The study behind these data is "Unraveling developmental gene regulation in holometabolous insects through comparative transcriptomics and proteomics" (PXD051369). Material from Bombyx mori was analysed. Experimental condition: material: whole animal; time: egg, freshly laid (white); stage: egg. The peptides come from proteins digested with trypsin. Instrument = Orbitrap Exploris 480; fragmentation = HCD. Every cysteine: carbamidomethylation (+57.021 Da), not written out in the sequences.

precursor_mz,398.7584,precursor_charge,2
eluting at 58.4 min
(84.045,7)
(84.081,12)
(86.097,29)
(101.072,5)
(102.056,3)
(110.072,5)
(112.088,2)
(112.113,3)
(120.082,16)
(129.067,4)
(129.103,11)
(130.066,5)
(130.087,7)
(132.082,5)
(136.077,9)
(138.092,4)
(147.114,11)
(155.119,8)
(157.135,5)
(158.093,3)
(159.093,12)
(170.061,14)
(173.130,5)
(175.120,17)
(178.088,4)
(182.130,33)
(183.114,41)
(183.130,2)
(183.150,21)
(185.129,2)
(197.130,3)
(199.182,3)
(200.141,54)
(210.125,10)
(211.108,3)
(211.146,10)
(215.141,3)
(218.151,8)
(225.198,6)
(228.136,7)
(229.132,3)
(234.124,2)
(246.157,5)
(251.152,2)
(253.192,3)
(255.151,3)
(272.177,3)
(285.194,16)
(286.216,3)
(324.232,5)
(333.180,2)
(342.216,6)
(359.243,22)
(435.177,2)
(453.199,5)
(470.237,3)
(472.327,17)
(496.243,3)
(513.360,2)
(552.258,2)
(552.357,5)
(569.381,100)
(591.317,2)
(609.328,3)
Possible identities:
* QVPILAR | 0.99
Mods: none | Elemental formula: C36H65N11O9 | Theoretical neutral mass: 795.4967 Da | Precursor error: +7.0 ppm | Share of listed intensity explained: 57% | Bonds covered: 5 of 6 | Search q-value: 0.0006 | Observed mass: 795.502 Da | Order not shown by the fragments: Q1-V2
Peak identities: imm. Q-NH3 84.05; imm. L/I 86.10; a1 101.07; imm. R-NH3 112.09; internal-LA-CO 157.14; y1-NH3 158.09; y1 175.12; internal-PI-CO 183.15; internal-LA 185.13; internal-VP 197.13; a2 200.14; b2-H2O 210.13; b2-NH3 211.11; internal-PI 211.15; b2 228.14; y2-NH3 229.13; y2 246.16; y5^2 285.19; internal-PIL 324.23; y3-NH3 342.22; y3 359.24; y4 472.33; y5-NH3 552.36; y5 569.38